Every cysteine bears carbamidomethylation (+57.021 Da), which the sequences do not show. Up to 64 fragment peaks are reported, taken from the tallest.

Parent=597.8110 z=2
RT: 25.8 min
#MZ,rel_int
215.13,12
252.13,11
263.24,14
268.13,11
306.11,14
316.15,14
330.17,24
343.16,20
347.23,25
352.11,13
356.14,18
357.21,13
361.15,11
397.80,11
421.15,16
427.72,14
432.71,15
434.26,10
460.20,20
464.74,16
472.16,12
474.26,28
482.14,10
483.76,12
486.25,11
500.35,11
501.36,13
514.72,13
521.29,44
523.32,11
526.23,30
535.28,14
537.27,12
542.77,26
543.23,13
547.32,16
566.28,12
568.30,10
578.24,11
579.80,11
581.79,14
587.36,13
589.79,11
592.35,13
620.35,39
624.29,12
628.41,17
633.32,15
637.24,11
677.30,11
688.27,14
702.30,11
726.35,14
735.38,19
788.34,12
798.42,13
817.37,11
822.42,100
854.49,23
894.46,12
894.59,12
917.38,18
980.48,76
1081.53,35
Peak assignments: {"347.23": "y3", "434.26": "y4", "521.29": "y5", "620.35": "y6", "735.38": "y7", "822.42": "y8", "980.48": "y10", "1081.53": "y11", "215.13": "b2"}
Putative IDs:
  ITSASDVSSSIK	0.99
Precursor mass error: -5.4 ppm
Measured neutral mass: 1193.607 Da
Stretches of unproven order: S3-A4, S10-K12

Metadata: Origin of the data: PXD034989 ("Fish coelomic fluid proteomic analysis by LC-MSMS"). Enzyme: trypsin. Measurements were performed with timsTOF Pro as the instrument.